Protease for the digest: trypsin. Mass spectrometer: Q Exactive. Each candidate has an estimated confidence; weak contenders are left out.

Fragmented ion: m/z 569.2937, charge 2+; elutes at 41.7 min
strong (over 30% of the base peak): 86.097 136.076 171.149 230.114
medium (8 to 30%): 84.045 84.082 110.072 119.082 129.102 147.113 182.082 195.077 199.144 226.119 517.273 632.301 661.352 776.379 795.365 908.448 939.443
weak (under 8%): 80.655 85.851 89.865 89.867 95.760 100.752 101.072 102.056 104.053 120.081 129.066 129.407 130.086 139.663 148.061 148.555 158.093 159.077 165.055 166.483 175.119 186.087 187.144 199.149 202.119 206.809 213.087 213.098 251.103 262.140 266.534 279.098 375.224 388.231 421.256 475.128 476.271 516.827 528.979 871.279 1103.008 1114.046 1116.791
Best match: VVYDANTIDK (0.99)
Calculated monoisotopic mass: 1136.5714 Da | Precursor error: +1.3 ppm | Explained intensity: 59% | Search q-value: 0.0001 | Precursor neutral mass: 1136.573 Da | Order not fixed by the main ion series: A5-N6
Fragment assignments:
m/z 147.113: y1 +K
m/z 262.140: y2 +D
m/z 375.224: y3 +I
m/z 476.271: y4 +T
m/z 661.352: y6 +AN
m/z 776.379: y7 +D
m/z 939.443: y8 +Y
m/z 199.144: b2 +VV
m/z 129.102: y1-18
m/z 130.086: y1-17
m/z 171.149: a2
m/z 158.093: internal AN-28
m/z 186.087: internal AN
m/z 251.103: internal YD-28
m/z 279.098: internal YD
m/z 84.082: immonium K-17
m/z 86.097: immonium L/I
m/z 136.076: immonium Y
Probably mixed in: TQLYDENVR, charge 2, m/z 569.28; its peaks: y1 175.119, b2 230.114, y3 388.231, y4 517.273, y5 632.301, y6 795.365, y7 908.448